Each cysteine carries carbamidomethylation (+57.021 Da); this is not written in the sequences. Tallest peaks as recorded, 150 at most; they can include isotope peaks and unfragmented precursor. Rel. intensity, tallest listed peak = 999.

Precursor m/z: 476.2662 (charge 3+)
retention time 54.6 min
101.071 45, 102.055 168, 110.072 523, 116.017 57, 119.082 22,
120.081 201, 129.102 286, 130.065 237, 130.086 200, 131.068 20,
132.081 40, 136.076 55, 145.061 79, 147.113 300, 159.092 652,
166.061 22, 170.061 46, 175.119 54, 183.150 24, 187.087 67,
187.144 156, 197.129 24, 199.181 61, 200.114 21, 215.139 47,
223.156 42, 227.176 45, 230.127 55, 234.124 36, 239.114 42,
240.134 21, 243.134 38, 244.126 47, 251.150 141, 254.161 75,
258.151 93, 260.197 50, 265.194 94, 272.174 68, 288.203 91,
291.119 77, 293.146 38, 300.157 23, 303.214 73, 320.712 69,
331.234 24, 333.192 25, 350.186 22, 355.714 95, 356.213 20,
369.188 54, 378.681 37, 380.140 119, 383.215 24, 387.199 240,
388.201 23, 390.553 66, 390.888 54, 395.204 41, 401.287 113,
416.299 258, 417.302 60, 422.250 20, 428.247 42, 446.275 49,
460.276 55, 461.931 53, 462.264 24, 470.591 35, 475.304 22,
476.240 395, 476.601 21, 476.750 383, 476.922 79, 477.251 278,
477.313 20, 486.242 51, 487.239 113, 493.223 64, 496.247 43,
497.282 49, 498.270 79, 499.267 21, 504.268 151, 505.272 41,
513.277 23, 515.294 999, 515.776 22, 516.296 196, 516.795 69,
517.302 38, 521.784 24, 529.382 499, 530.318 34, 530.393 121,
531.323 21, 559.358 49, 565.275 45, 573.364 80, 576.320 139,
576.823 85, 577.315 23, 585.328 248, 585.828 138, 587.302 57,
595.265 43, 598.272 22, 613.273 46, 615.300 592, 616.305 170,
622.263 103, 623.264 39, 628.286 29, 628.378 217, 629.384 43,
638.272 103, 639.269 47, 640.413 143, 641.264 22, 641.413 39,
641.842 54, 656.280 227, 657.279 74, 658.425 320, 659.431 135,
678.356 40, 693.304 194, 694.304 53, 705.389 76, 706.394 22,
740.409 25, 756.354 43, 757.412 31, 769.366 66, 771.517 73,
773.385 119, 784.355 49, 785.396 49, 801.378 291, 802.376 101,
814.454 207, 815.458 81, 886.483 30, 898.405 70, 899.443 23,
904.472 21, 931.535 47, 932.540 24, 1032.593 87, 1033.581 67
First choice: (carb)-TLHTCLELLRK (secure, 99%)
PTMs: carbamylation on the N-terminus
Calculated mass: 1425.7762 Da
Precursor error: +0.4 ppm
Intensity explained: 33%
Protein's organism: Homo sapiens
Measured neutral mass: 1425.777 Da
Peak assignments: 110.072 imm. H | 529.382 y4 | 658.425 y5 | 147.113 y1 | 129.102 y1-H2O | 416.299 y3 | 585.328 y9 2+ | 656.280 b5 | 130.086 y1-NH3 | 102.055 imm. E | 640.413 y5-H2O | 576.320 y9-H2O 2+ | 585.828 y9 2+ iso1 | 659.431 y5 iso1 | 638.272 b5-H2O | 265.194 y4 2+ | 1032.593 y8 | 576.823 y9-H2O 2+ iso1 | 145.061 b1 | 657.279 b5 iso1 | 303.214 y2 | 771.517 y6 | 898.405 b7 | 320.712 y5-H2O 2+ | 390.553 y9 3+ | 769.366 b6 | 417.302 y3 iso1 | 390.888 y9 3+ iso1 | 931.535 y7 | 496.247 b4 | 428.247 y10 3+ | 395.204 b3 | 641.413 y5-H2O iso1 | 470.591 prec-NH3 3+ | 628.286 a5 | 932.540 y7 iso1 | 240.134 b2-H2O

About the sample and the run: This one is from Homo sapiens. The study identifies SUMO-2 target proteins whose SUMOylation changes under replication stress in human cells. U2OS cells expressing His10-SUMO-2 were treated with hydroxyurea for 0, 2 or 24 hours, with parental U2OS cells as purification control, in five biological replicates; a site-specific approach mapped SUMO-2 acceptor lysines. Conditions of this sample: strain: U2OS; treatment: hydroxyurea; time: 24 h; extract: His10-SUMO-2 conjugate purification (denaturing). Enzymatic digestion was performed using trypsin. Frag. method: HCD.